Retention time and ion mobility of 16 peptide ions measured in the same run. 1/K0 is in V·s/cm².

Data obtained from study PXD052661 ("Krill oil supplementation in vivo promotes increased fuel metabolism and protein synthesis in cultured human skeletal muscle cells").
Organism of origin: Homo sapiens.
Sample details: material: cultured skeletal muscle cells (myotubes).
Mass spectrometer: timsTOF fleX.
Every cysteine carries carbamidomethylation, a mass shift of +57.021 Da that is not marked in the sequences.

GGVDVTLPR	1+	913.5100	21.3	1.269
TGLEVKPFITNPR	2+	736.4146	25.9	0.975
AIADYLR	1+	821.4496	22.2	1.205
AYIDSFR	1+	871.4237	19.5	1.243
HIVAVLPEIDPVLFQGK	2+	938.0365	47.4	1.041
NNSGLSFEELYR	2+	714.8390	31.2	0.896
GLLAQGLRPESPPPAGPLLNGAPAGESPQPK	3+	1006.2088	34.6	0.956
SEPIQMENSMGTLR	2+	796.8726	25.5	0.929
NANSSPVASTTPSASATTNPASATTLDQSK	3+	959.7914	22.3	0.952
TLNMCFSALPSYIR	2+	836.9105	43.9	0.969
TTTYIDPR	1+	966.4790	15.3	1.262
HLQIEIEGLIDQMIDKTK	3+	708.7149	51.4	0.916
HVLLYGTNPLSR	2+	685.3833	24.5	0.920
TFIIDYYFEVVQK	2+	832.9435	53.0	0.999
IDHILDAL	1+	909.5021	33.0	1.228
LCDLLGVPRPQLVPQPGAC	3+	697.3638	42.9	0.890